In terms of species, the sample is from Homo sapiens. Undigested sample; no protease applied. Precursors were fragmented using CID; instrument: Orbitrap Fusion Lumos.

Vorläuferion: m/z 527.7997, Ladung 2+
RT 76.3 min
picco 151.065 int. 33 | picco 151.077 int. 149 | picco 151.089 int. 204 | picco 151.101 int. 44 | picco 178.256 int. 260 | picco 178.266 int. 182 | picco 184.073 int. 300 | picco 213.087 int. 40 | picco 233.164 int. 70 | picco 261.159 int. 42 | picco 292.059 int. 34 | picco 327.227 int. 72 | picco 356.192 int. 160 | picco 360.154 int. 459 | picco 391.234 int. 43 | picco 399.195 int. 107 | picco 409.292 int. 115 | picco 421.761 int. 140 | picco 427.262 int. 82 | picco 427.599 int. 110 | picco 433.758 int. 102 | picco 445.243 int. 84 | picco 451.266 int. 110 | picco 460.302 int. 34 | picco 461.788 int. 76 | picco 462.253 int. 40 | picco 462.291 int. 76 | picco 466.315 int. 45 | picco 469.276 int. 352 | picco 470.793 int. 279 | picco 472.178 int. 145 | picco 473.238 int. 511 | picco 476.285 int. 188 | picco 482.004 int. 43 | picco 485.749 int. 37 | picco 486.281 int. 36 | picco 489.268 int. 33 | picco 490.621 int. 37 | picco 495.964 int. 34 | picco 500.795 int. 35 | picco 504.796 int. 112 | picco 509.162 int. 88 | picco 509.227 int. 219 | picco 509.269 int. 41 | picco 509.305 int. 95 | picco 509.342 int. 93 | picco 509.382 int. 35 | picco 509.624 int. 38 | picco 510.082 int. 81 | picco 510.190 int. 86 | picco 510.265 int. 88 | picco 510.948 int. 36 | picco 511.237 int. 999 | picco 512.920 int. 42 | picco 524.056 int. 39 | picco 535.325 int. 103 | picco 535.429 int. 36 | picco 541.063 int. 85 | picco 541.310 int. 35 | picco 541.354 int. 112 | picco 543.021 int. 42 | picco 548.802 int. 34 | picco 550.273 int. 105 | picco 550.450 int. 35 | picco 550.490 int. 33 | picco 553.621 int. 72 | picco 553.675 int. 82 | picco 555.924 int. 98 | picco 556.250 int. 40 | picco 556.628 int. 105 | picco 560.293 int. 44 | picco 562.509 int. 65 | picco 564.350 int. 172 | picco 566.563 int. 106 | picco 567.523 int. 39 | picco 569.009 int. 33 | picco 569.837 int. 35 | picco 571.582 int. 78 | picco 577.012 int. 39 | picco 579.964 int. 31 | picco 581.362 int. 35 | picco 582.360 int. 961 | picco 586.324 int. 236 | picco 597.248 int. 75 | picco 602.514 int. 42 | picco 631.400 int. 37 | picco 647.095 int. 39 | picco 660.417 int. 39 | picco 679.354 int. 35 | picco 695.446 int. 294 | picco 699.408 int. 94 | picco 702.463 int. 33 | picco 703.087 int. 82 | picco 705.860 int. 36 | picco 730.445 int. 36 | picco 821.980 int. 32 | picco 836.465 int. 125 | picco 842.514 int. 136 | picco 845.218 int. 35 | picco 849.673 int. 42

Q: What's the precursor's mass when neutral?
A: Using (m/z − 1.00728) × 2, the mass is 1053.585 Da.

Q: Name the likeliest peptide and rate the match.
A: DPFIIIHSI
Match confidence: very high, 99%

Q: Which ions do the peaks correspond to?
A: 213.087 [b2]; 356.192 [y3]; 360.154 [b3]; 421.761 [y7(2+)]; 445.243 [a4]; 451.266 [y4-H2O]; 462.253 [b8(2+)]; 469.276 [y4]; 473.238 [b4]; 564.350 [y5-H2O]; 582.360 [y5]; 586.324 [b5]; 695.446 [y6]; 699.408 [b6]; 836.465 [b7]; 842.514 [y7]

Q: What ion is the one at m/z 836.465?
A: mz=836.465; ion=b7; description=the first 7 residues (DPFIIIH), charge 1+